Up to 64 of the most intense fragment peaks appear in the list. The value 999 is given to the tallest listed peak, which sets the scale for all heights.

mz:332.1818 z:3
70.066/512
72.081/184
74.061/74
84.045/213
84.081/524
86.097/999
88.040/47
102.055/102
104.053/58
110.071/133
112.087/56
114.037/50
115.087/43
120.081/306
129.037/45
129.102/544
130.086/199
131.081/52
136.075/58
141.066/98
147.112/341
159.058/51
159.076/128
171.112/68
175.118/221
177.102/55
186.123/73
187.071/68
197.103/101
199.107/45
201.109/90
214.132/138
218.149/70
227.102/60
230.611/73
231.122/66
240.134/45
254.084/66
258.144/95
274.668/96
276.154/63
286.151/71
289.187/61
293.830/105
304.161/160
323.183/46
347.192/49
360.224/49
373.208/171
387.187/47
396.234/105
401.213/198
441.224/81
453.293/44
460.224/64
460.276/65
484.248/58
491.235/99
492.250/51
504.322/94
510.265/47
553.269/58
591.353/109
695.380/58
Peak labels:
- 147.112: y1
- 74.061: y1++
- 276.154: y2
- 373.208: y3
- 510.265: y4
- 695.380: y6
- 441.224: y8++
- 171.112: b2
- 129.102: y1-H2O
- 130.086: y1-NH3
- 258.144: y2-H2O
- 492.250: y4-H2O
- 323.183: internal-GKH
- 70.066: immonium P
- 84.045: immonium E-H2O
- 84.081: immonium K-NH3
- 86.097: immonium L/I
- 102.055: immonium E
- 110.071: immonium H
Proposed sequence: LGEGKHPEK (confident, 99%)
Monoisotopic mass: 993.5243 Da
Error: -0.8 ppm
Matched intensity: 53%
Bond coverage: 7 of 8
Observed mass: 993.524 Da
Order not fixed by the main ion series: G4-K5

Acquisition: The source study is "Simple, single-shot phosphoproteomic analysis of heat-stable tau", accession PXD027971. The study covers Macaca mulatta and Rattus norvegicus. Recorded for this sample: material: dorsolateral prefrontal cortex; time: 25.3 years of age; age group: aged; extract: heat-stable fraction, total lysate (unenriched). Peptides were produced with trypsin as the protease. Spectra from Q Exactive.